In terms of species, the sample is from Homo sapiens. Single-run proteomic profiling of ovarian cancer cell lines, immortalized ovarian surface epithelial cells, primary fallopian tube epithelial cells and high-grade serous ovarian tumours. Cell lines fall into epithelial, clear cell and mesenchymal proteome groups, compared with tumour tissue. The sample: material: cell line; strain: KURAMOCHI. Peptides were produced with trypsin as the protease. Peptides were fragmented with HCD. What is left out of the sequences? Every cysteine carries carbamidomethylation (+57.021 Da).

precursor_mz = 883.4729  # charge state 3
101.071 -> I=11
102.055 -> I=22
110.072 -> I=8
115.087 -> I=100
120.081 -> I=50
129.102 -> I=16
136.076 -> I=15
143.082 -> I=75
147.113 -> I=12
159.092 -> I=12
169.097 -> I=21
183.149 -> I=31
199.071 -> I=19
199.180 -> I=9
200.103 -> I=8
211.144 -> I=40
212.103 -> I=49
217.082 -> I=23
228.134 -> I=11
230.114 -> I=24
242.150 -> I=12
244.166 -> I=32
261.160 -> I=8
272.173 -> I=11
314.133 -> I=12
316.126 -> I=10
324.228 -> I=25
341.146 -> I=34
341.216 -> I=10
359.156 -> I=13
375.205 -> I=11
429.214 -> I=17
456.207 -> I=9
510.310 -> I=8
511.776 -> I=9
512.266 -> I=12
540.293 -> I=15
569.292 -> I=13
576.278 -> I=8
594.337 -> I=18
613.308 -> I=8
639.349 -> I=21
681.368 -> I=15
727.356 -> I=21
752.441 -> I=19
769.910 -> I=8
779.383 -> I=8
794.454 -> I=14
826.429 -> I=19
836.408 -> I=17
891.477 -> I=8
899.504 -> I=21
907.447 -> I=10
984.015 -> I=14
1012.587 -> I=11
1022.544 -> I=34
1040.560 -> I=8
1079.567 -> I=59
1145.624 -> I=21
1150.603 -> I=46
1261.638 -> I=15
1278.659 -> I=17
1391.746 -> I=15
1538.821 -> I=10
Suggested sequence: [Carbamyl]-VSEPLLWELFLQAGPVVNTHMPK
Confidence: 99%
Modifications: carbamylation on the N-terminus
Calculated mass: 2647.3832 Da
Precursor error: +5.1 ppm
Backbone bonds with an ion: 19 of 22
Source protein: Splicing factor 3B subunit 4 (SF3B4, Q15427)
Position in protein: 24-46
Taxon: Homo sapiens
Order taken from the database: W7-L9, P15-V16
Ion assignments:
ion	m/z
immonium Q	101.071
immonium E	102.055
immonium H	110.072
a1	115.087
immonium F	120.081
y1-H2O	129.102
b1	143.082
y1	147.113
immonium W	159.092
internal PL-CO	183.149
internal SE-H2O	199.071
internal QA	200.103
internal PL	211.144
b2-H2O	212.103
internal SE	217.082
b2	230.114
internal LQ	242.150
y2	244.166
internal LF	261.160
internal SEP	314.133
internal PLL	324.228
b3-H2O	341.146
b3	359.156
y3	375.205
internal LWE	429.214
b4	456.207
internal PLLW	510.310
y9++	511.776
y4	512.266
b5	569.292
internal WELF	576.278
y5	613.308
internal PLLWE	639.349
y6	727.356
y14++	769.910
y7	826.429
y17++	984.015
y9	1022.544
y18++	1040.560
y10	1079.567
y20++	1145.624
y11	1150.603
y12-NH3	1261.638
y12	1278.659
y13	1391.746
y14	1538.821